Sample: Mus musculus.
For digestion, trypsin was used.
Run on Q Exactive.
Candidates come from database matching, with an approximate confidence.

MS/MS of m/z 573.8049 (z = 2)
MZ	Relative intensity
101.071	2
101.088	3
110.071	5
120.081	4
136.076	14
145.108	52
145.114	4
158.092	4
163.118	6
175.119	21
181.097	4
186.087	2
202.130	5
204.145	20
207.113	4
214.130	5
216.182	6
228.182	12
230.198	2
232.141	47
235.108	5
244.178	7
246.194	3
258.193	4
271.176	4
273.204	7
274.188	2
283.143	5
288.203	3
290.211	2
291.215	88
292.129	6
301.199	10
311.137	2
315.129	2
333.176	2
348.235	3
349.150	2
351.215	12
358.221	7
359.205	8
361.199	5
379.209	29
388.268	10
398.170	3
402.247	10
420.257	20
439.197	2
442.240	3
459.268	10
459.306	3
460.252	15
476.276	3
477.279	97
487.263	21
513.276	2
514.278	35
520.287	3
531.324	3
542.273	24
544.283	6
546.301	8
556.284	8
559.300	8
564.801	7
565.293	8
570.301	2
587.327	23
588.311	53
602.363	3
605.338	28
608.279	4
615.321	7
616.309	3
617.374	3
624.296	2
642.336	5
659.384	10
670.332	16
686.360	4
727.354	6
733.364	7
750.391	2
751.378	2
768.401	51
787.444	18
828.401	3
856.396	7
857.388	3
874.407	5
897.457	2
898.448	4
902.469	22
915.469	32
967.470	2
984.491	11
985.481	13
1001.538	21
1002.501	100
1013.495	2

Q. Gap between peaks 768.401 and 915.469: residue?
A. The two peaks differ by 147.068; this matches phenylalanine (F), residue mass 147.068.

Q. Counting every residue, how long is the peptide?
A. The peptide is 7 residues long.

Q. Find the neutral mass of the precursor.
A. Taking the proton mass 1.00728 off the m/z and then multiplying by 2 gives 1145.595 Da.

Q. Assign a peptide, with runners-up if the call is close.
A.
  [iTRAQ4plex]-SFYQGEK[iTRAQ4plex] | 99%

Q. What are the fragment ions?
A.
291.22 y1+
420.26 y2+
477.28 y3+
605.34 y4+
768.40 y5+
915.47 y6+
232.14 b1+
379.21 b2+
542.27 b3+
670.33 b4+
727.35 b5+
856.40 b6+
273.20 y1-H2O+
274.19 y1-NH3+
402.25 y2-H2O+
459.27 y3-H2O+
460.25 y3-NH3+
587.33 y4-H2O+
588.31 y4-NH3+
750.39 y5-H2O+
751.38 y5-NH3+
897.46 y6-H2O+
898.45 y6-NH3+
361.20 b2-H2O+
204.15 a1+
351.22 a2+
514.28 a3+
642.34 a4+
828.40 a6+
564.80 prec-H2O++
565.29 prec-NH3++
158.09 internal QG-CO
186.09 internal QG
283.14 internal FY-CO
292.13 internal YQ
311.14 internal FY
315.13 internal QGE
349.15 internal YQG
439.20 internal FYQ
101.07 imm(Q)
120.08 imm(F)
136.08 imm(Y)
145.11 whole tag

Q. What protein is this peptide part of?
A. Lysocardiolipin acyltransferase 1 (Lclat1, Q3UN02), residues 279 to 285.

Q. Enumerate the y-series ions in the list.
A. y1, y2, y3, y4, y5 and y6.

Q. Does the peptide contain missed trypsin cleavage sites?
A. No, none.